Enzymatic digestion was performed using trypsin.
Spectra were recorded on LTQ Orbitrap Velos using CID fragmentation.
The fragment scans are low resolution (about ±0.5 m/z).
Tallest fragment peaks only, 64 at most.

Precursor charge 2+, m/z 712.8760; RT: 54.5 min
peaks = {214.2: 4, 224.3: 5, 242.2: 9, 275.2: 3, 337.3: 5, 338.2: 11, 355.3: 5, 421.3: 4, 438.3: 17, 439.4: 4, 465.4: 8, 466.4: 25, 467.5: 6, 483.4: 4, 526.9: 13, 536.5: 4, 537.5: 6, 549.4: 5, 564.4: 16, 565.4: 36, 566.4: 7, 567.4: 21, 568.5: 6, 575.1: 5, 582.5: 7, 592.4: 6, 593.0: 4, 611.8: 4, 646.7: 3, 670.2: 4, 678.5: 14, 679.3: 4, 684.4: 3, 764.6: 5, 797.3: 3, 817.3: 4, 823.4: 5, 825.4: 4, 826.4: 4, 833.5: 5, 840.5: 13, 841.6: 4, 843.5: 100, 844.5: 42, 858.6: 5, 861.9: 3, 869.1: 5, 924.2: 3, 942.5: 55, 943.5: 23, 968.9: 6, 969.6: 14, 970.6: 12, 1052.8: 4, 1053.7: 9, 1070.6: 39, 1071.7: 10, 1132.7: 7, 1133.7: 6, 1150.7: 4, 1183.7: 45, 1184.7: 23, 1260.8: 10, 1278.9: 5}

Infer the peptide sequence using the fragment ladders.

In neutral form, the 2+ precursor at m/z 712.8760 has a mass of 1423.737 Da.

Take water plus a proton (19.018) as the start and read the y series from the C-terminus:
y2 275.2: +256.2 = a mass that would fit K/Q + K/Q
y3 438.3: +163.1 = Y
y4 567.4: +129.1 = E
y6 843.5: +276.1 = a gap, perhaps E + F, or E + M(+15.99), or L/I + Y
y7 942.5: +99.0 = V
y8 1070.6: +128.1 = K/Q
y9 1183.7: +113.1 = L/I
Final y -> MH+: 241.0 = a gap, perhaps K/Q + L/I

b ions read from the N-terminal end; the starting point is a proton (1.007):
b2 242.2: +241.2 = a gap, perhaps K/Q + L/I
b3 355.3: +113.1 = L/I
b4 483.4: +128.1 = K/Q
b5 582.5: +99.1 = V
b7 858.6: +276.1 = a gap, perhaps E + F, or E + M(+15.99), or L/I + Y
b9 1150.7: +292.1 = a gap, perhaps E + Y
What remains between the final b ion and the whole peptide (MH+, less water)? 256.0 = a mass that would fit K/Q + K/Q

These singly charged ions give only part of the sequence: [gap 241.2]L(K/Q)V[gap 276.1]EY[gap 256.2]. I and L are not distinguished.

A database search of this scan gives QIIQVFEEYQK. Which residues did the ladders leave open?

241.2: QI, 241.143 by calculation
276.1: FE, 276.111 by calculation
256.2: QK, 256.154 by calculation
Peptide mass: 1423.735 Da (calculated).

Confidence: 0.99
Assigned peaks: y6 at 843.5 | y7 at 942.5 | y9 at 1183.7 | y6 iso1 at 844.5 | y8 at 1070.6 | b5-NH3 at 565.4 | b4-NH3 at 466.4 | y7 iso1 at 943.5 | y9 iso1 at 1184.7 | y4 at 567.4 | y3 at 438.3 | b5-H2O at 564.4 | y5-H2O at 678.5 | b8-H2O at 969.6 | y8-H2O^2 at 526.9 | b7-H2O at 840.5 | b3-NH3 at 338.2 | b10-H2O at 1260.8 | y8 iso1 at 1071.7 | b2 at 242.2 | y8-NH3 at 1053.7 | b4-H2O at 465.4 | b5-NH3 iso1 at 566.4 | b9-H2O at 1132.7 | b5 at 582.5 | b4-NH3 iso1 at 467.5 | y4 iso1 at 568.5 | y9^2 at 592.4 | b3-H2O at 337.3 | b3 at 355.3 | b2-H2O at 224.3 | b7 at 858.6 | y4-H2O at 549.4 | b9 at 1150.7 | a2 at 214.2 | y3-NH3 at 421.3 | y6-NH3 at 826.4 | b4 at 483.4 | y3 iso1 at 439.4 | y6-H2O at 825.4 | y2 at 275.2